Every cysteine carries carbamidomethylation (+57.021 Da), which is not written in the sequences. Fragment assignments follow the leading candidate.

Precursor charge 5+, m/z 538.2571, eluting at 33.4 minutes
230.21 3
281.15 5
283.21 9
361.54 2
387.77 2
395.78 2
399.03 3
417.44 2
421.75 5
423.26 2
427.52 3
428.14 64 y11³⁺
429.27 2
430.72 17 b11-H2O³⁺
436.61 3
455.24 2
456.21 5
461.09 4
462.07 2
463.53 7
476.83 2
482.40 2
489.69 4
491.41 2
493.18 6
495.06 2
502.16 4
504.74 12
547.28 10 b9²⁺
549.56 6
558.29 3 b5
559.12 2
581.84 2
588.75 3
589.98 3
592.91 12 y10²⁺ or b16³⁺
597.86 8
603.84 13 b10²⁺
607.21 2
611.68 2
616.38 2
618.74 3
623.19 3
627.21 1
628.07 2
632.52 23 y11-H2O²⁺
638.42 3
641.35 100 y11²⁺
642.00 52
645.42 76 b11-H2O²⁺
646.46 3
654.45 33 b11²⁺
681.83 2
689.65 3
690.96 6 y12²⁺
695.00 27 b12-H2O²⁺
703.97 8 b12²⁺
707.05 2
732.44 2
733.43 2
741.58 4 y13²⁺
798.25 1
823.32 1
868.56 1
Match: LLHGHMDECLTVPSGEHGEEQRR
Estimated confidence: very high
Monoisotopic mass: 2686.2340 Da | Mass error: +5.6 ppm | Explained intensity: 66% | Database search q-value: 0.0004 | Protein match: Ryanodine receptor 2 (Ryr2, E9Q401) | Organism: Mus musculus | Residues whose order the peaks leave open: L1-H5, M6-C9, P13-R23

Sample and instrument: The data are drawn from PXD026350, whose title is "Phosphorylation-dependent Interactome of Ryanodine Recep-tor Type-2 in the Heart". The sample is from Mus musculus. Experimental condition: material: heart ventricle lysate. The peptides result from digestion with trypsin. Spectra were acquired by CID fragmentation; the instrument was LTQ Orbitrap Discovery. MS2 resolution: low (0.5 m/z tolerance).